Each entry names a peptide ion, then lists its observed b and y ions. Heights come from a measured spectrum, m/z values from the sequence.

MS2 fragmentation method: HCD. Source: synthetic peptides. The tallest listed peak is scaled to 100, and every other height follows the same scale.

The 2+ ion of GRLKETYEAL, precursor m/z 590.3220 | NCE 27
132.102	11	y1
203.139	19	y2
214.130	2	b2
327.214	2	b3
332.182	4	y3
343.203	2	b6 2+
424.735	8	b7 2+
455.309	8	b4
489.256	50	b8 2+
495.245	2	y4
524.775	100	b9 2+
584.352	12	b5
685.399	12	b6
848.462	21	b7
966.514	1	y8
977.505	32	b8
1048.542	10	b9

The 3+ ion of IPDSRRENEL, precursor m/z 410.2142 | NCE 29
452.236	32	y7 2+
509.749	8	y8 2+
549.270	3	b9 2+
558.276	100	y9 2+

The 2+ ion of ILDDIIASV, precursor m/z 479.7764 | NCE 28
118.086	49	y1
205.118	100	y2
227.175	20	b2
276.155	13	y3
342.202	18	b3
457.229	49	b4
570.313	52	b5
683.397	23	b6
754.435	10	b7

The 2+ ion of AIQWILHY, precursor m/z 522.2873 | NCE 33
182.081	6	y1
185.128	31	b2
313.187	21	b3
319.140	100	y2
430.227	3	y6 2+
432.224	56	y3
499.266	4	b4
545.308	32	y4
731.388	51	y5
859.446	27	y6

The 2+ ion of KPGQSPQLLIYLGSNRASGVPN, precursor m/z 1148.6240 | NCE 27
498.267	17	b5
1034.071	100	b20 2+
1036.050	17	y20 2+
1084.577	33	y21 2+
1234.617	33	y12

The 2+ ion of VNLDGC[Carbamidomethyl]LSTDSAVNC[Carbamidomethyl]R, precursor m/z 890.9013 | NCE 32
175.119	9	y1
214.119	52	b2
327.203	8	b3
335.150	6	y2
442.230	5	b4
449.193	26	y3
548.261	13	y4
619.298	11	y5
659.282	5	b6
706.330	44	y6
772.366	2	b7
821.357	22	y7
922.405	34	y8
1009.437	100	y9
1122.521	50	y10
1282.551	19	y11
1339.573	46	y12
1454.600	34	y13
1567.684	6	y14

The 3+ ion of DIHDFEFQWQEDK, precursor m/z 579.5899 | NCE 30
147.113	18	y1
262.140	24	y2
353.164	6	y5 2+
366.177	19	b3
379.161	5	b6 2+
391.182	23	y3
417.193	3	y6 2+
452.695	6	b7 2+
481.204	40	b4
519.241	26	y4
628.273	37	b5
705.320	92	y5
757.315	100	b6
833.379	16	y6
904.384	28	b7
980.447	5	y7
1032.442	13	b8

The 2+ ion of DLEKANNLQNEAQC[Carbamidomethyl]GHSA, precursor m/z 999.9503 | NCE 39
229.118	100	b2
314.146	84	y3
358.161	36	b3
371.167	39	y4
486.256	9	b4
531.198	75	y5
557.293	67	b5
635.307	16	b11 2+
659.257	23	y6
671.336	20	b6
730.294	39	y7
785.379	9	b7
859.336	12	y8
973.379	20	y9

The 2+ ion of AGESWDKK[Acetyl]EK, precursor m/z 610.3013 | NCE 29
129.066	27	b2
147.113	26	y1
258.108	27	b3
276.155	14	y2
345.140	18	b4
438.235	14	y6 2+
446.261	30	y3
481.751	100	y7 2+
531.220	4	b5
546.272	35	y8 2+
574.356	44	y4
574.783	89	y9 2+
646.247	10	b6
689.383	68	y5
774.342	3	b7
875.462	54	y6
944.447	20	b8
962.494	63	y7
1073.490	26	b9
1091.537	12	y8
1148.558	4	y9